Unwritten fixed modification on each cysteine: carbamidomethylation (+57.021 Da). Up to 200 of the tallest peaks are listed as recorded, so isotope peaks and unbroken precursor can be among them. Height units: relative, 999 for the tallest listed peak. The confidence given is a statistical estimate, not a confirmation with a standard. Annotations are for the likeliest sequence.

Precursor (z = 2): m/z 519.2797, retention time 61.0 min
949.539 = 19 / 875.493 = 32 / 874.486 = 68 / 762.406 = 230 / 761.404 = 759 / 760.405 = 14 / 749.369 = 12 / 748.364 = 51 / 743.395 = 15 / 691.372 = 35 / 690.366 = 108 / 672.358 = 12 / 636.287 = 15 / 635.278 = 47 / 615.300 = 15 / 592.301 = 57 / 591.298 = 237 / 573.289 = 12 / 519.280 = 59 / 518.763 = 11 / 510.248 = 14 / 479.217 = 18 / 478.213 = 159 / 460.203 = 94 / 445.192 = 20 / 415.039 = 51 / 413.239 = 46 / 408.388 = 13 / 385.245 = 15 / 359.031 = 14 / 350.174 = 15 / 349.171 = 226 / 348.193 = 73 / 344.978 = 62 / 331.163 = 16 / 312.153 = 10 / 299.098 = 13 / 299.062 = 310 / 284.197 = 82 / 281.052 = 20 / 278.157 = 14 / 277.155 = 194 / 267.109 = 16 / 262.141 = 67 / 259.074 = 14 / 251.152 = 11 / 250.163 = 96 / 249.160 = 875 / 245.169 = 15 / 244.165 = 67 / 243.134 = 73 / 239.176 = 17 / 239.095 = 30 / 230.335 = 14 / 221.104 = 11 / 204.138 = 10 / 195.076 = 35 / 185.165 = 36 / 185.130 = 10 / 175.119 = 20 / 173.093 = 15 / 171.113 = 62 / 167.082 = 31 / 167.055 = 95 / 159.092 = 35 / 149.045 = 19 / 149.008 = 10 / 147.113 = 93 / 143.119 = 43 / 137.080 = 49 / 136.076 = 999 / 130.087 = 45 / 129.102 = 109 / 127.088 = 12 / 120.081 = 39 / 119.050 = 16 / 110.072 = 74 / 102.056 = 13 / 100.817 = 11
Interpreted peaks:
147.113  y1 +K
262.141  y2 +D
349.171  y3 +S
478.213  y4 +E
591.298  y5 +I
690.366  y6 +V
761.404  y7 +A
874.486  y8 +L
277.155  b2 +YL
348.193  b3 +A
129.102  y1-H2O
130.087  y1-NH3
331.163  y3-H2O
460.203  y4-H2O
573.289  y5-H2O
672.358  y6-H2O
743.395  y7-H2O
249.160  a2
519.280  parent++
143.119  internal AV-CO
171.113  internal AV
185.130  internal LA
243.134  internal IE
284.197  internal LAV
413.239  internal AVIE
445.192  internal IESD
102.056  Imm-E
136.076  Imm-Y
137.080  Imm-Y iso1
250.163  a2 iso1
278.157  b2 iso1
350.174  y3 iso1
479.217  y4 iso1
592.301  y5 iso1
691.372  y6 iso1
762.406  y7 iso1
875.493  y8 iso1
Peptide call: YLAVIESDK
ID confidence: 99%
Other possibilities: none
Elemental formula: C47H76N10O16 | Precursor error: +0.7 ppm | Intensity explained: 79% | Bonds covered: 8 of 8 | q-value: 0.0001 | Stretches of unproven order: none

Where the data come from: Enzymatic digestion was performed using trypsin. Analysis was carried out on Q Exactive.